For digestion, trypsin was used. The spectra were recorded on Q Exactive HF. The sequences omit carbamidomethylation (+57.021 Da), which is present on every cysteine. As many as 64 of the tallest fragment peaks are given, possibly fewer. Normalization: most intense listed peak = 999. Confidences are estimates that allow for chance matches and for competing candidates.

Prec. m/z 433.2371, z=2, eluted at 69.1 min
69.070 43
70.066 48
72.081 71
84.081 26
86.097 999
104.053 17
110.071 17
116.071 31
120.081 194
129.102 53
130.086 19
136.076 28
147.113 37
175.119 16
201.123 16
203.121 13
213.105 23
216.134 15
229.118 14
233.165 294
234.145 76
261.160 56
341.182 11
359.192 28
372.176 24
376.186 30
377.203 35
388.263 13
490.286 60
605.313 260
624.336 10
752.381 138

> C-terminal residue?
K, that is, lysine.

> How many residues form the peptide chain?
7 residues long.

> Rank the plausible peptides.
IFDLE[+14.0157]SK
P(correct): 0.90
Also possible: none in contention

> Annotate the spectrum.
84.081 imm K-NH3, 86.097 imm L/I, 120.081 imm F, 129.102 y(1)-H2O, 130.086 y(1)-NH3, 147.113 y(1), 201.123 int(DL-CO), 216.134 y(2)-H2O, 229.118 int(DL), 233.165 a(2), 234.145 y(2), 261.160 b(2), 359.192 y(3)-H2O, 372.176 int(DLE[+14.0157]), 376.186 b(3), 377.203 y(3), 490.286 y(4), 605.313 y(5), 752.381 y(6)

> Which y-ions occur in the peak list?
y1, y2, y3, y4, y5 and y6.

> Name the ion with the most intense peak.
The annotation at m/z 86.097 is imm L/I, which stands for the immonium ion of leucine or isoleucine.